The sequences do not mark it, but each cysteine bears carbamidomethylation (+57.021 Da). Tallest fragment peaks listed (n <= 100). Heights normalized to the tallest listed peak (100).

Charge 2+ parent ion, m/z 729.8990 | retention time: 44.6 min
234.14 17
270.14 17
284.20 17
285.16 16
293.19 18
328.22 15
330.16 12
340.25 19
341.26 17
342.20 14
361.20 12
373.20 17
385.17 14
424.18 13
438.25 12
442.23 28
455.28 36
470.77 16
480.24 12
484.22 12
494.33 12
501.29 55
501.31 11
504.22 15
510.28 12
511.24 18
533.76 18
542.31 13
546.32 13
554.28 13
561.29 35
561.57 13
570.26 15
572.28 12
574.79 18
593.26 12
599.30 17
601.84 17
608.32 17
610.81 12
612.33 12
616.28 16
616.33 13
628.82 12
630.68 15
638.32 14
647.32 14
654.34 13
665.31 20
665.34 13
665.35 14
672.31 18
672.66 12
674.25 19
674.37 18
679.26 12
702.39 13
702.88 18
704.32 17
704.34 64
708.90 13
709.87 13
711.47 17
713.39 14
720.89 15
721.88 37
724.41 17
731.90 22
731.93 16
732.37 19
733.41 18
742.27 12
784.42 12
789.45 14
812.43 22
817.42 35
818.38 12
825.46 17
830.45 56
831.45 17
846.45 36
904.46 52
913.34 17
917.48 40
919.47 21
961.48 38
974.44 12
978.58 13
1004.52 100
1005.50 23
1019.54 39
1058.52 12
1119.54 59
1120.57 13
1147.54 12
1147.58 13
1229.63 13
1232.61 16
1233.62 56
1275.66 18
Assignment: LLIDSSTIDPAVSK
Confidence in the match: 0.99
PTMs: none
Formula: C64H111N15O23
Cleavages seen: 8 of 13
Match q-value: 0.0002
Peptide ends: one end was not made by the enzyme
Stretches of unproven order: T7-I8, P10-V12, S13-K14
Peak annotations:
1004.52	y10
1119.54	y11
830.45	y8
917.48	y9
455.28	b4
812.43	y8-H2O
340.25	b3
234.14	y2
599.30	y6-NH3
825.46	b8-H2O
1232.61	y12
720.89	prec-H2O^2+
542.31	b5
616.33	y6
330.16	internal-TID
501.31	y5

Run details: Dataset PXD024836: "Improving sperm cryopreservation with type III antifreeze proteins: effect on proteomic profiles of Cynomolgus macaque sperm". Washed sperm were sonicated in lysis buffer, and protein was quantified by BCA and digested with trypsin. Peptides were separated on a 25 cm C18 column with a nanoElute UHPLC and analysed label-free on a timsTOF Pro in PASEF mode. Recorded for this sample: organism: Macaca fascicularis; material: sperm. Enzymatic digestion was performed using trypsin. The instrument was timsTOF Pro.